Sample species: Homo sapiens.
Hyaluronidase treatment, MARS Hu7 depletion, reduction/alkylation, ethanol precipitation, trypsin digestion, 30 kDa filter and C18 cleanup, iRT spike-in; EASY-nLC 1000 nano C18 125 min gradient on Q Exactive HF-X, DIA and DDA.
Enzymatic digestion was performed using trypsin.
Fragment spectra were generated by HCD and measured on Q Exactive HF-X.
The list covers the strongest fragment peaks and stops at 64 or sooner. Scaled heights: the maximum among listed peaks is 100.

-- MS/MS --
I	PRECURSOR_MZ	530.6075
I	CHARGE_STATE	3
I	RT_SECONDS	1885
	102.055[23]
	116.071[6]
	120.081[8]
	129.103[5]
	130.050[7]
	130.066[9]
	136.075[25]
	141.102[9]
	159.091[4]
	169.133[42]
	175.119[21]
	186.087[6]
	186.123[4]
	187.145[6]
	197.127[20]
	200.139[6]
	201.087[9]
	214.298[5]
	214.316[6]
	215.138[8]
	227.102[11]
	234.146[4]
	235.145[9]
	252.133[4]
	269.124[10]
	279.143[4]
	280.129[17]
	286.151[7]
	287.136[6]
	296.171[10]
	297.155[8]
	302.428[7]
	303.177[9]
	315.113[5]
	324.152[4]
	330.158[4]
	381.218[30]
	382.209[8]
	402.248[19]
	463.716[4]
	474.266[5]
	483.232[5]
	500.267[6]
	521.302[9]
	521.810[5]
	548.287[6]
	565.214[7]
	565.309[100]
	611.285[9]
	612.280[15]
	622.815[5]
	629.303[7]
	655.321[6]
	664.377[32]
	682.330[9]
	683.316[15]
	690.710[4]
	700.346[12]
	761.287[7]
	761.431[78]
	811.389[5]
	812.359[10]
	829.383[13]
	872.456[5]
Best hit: (+57.02)-QKWEAEPVYVQR (confidence 0.55); alternatively QK(+57.02)WEAEPVYVQR (confidence 0.30)
These differ only in where the modification sits.
Marked peaks under the best match:
175.12	y1
303.18	y2
402.25	y3
565.31	y4
664.38	y5
761.43	y6
381.22	y6++
186.09	b1
629.30	b4
700.35	b5
829.38	b6
463.72	b7++
286.15	y2-NH3
548.29	y4-NH3
872.46	y7-H2O
296.17	b2-H2O
297.16	b2-NH3
483.23	b3-NH3
612.28	b4-NH3
682.33	b5-H2O
683.32	b5-NH3
812.36	b6-NH3
169.13	int PV-CO
197.13	int PV
201.09	int EA
227.10	int EP
102.06	imm E
136.08	imm Y
159.09	imm W